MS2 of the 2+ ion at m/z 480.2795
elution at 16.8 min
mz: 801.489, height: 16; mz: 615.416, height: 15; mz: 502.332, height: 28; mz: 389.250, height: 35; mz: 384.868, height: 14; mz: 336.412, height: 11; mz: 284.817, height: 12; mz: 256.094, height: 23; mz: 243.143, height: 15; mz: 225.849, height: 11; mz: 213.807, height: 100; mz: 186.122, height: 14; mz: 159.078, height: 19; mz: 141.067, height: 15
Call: GTDALIGGKK, probability 0.90
Modified residues: none
Mass error: -0.3 ppm
Bond coverage: 4 of 9
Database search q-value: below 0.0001
Protein: Adenosylhomocysteinase (ahcY, P9WGV3)
Position in protein: 268-277
Species: Mycobacterium tuberculosis
Residues the ladder does not order: G1-T2, D3-A4, G7-K10
Annotation:
* 141.067 = b2-H2O
* 159.078 = b2
* 186.122 = internal-GK
* 243.143 = internal-GGK
* 256.094 = b3-H2O
* 389.250 = y4
* 502.332 = y5
* 615.416 = y6
* 801.489 = y8

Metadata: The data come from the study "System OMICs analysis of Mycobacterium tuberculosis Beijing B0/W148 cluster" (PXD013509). The sample analysed here came from Mycobacterium tuberculosis. Proteogenomic and multi-omics characterisation of Mycobacterium tuberculosis strain RUS_B0, a representative of the Beijing B0/W148 cluster, compared with reference strain H37Rv. Label-free proteomics of cultured cells was combined with genome and RNA-seq data to find expression differences, correct gene start sites and identify new genes; the H37Rv proteome came from a separate dataset. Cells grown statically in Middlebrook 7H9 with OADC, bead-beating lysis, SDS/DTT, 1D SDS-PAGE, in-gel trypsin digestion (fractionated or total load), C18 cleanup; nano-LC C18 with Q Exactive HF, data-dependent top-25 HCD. Experimental condition: material: cells; medium: Middlebrook 7H9 with OADC; extract: whole-cell lysate, in-gel trypsin digest. Digestion of the proteins employed trypsin.